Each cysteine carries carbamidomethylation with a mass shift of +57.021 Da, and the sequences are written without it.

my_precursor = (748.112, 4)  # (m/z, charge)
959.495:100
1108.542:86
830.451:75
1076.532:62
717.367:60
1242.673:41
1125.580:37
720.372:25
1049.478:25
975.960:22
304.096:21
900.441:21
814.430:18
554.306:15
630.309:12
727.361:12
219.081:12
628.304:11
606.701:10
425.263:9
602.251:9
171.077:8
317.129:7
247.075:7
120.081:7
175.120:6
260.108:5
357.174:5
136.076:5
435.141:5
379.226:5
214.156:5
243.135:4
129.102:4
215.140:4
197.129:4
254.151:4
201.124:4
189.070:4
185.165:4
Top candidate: DMGMQIVTEETEHM[+15.9949]VGLLELYEHLR
How sure: 75%
Alternative assignments: DMGM[+15.9949]QIVTEETEHMVGLLELYEHLR - 15%
The peaks do not settle the modification site.
From protein: Cytochrome c oxidase, putative (BN1205_039200, B6KPB2)
Residues: 147-171
Species: Toxoplasma gondii
Peak identities (first sequence): [(175.12, "y1"), (425.26, "y3"), (554.31, "y4"), (717.37, "y5"), (830.45, "y6"), (959.50, "y7"), (1242.67, "y10"), (247.08, "b2"), (304.10, "b3"), (435.14, "b4"), (219.08, "a2"), (189.07, "MG internal"), (201.12, "VT internal"), (215.14, "LE-CO internal"), (243.14, "LE internal"), (260.11, "MQ internal"), (317.13, "GMQ internal"), (136.08, "immonium Y")]

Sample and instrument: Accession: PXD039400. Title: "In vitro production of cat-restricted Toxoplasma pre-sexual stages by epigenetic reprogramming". The study's record names Homo sapiens and Toxoplasma gondii RH. Recorded for this sample: strain: RH AP2XII-1 mAID / AP2XI-2 mAID; material: infected human foreskin fibroblast cells; genotype: AP2XII-1 and AP2XI-2 conditional double knockdown (auxin-inducible degron); treatment: indole-3-acetic acid (AP2 depletion); time: 48 h; medium: DMEM with 10% fetal bovine serum. Peptides were produced with trypsin as the protease. Note that the instrument was Q Exactive HF.